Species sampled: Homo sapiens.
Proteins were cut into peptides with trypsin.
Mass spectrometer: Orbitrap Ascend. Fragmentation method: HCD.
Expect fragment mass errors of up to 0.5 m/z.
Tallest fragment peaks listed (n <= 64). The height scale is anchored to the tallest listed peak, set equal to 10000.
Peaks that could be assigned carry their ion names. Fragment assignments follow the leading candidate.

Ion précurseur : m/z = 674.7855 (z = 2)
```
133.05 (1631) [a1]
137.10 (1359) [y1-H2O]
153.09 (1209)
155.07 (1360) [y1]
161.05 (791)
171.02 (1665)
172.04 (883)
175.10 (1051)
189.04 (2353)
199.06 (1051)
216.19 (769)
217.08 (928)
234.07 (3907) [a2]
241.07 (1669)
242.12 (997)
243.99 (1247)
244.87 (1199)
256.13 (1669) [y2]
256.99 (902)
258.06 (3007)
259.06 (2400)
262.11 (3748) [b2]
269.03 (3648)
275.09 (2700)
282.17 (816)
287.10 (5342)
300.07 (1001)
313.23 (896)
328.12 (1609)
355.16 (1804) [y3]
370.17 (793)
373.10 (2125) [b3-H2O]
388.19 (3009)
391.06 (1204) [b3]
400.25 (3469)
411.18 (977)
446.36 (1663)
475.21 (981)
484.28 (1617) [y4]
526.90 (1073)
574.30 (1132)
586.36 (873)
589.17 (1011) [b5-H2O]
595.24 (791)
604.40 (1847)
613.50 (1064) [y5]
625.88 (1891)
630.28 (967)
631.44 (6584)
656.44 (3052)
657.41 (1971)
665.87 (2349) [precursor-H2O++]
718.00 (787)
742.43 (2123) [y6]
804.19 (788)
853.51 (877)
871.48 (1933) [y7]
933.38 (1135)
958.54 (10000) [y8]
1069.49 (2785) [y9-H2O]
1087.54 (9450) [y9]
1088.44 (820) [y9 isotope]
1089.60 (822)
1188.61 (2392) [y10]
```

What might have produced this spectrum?
#1 C(cam)TESEEEEVTK(+8) | 0.99

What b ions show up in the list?
b2 and b3.

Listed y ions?
y1, y2, y3, y4, y5, y6, y7, y8, y9 and y10.

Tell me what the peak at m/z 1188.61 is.
It is y10 at m/z 1188.61: the last 10 residues (TESEEEEVTK), charge 1+.

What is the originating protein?
Ubiquitin carboxyl-terminal hydrolase 14 (USP14, P54578), residues 257 to 267.